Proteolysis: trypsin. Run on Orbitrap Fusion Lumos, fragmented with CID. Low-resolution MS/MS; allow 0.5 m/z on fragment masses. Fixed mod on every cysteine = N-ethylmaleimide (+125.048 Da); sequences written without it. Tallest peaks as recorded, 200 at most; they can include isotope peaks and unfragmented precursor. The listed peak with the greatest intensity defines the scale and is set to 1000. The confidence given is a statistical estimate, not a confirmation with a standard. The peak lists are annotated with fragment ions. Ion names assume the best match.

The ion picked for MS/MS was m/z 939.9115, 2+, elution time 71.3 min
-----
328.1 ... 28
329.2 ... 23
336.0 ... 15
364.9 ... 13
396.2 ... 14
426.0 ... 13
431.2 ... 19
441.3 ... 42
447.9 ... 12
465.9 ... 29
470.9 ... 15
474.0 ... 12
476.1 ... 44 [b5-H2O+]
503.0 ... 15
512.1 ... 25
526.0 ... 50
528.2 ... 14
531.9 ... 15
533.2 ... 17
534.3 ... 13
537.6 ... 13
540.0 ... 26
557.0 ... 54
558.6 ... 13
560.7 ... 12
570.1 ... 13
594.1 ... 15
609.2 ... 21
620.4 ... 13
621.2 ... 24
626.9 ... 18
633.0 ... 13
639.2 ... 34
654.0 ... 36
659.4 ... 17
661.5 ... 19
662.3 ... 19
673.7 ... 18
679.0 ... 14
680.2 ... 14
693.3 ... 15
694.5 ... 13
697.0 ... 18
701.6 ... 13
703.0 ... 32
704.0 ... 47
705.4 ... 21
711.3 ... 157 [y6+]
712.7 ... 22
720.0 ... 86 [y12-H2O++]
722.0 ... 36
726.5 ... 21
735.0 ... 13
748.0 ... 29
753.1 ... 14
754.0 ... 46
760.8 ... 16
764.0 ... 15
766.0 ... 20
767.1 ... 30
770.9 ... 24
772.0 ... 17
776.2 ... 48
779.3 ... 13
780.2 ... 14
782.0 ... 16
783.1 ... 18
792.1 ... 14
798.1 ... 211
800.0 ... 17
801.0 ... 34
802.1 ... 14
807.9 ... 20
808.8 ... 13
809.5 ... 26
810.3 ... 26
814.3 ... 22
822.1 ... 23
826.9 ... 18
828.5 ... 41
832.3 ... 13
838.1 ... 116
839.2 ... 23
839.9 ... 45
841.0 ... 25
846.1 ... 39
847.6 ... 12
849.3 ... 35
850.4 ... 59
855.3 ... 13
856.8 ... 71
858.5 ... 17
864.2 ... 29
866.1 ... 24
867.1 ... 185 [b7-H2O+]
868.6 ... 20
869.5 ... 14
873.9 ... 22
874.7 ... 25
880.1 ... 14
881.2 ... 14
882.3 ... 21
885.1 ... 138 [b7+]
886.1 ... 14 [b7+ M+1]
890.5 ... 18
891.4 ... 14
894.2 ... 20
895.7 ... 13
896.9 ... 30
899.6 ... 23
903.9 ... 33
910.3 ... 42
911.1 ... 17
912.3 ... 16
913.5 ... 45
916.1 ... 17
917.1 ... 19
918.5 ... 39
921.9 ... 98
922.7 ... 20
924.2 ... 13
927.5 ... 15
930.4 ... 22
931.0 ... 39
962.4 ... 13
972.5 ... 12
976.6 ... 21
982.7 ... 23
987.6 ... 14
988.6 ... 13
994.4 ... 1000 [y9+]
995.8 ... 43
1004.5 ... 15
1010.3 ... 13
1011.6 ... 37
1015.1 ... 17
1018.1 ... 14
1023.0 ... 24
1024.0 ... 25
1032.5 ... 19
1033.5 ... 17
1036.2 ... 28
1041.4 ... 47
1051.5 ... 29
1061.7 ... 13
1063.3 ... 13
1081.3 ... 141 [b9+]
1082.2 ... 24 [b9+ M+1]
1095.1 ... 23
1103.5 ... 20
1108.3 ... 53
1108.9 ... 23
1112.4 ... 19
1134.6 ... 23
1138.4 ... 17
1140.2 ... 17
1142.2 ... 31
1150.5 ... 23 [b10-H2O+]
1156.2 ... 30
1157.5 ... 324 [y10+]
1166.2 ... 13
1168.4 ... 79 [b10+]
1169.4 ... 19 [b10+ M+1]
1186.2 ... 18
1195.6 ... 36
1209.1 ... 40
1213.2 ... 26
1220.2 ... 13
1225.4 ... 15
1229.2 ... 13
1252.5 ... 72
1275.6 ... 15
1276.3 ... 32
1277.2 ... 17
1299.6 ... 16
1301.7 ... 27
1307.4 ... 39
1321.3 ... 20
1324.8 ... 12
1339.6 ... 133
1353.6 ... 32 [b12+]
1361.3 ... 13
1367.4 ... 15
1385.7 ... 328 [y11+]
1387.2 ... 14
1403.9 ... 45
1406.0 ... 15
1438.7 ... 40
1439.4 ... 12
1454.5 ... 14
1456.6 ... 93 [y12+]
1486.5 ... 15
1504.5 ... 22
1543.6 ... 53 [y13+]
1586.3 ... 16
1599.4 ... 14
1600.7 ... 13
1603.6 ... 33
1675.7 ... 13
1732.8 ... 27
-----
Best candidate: MGFSACYPVSGQTYSR
How sure: 99%
Not ruled out: none
Mods: only the fixed ones
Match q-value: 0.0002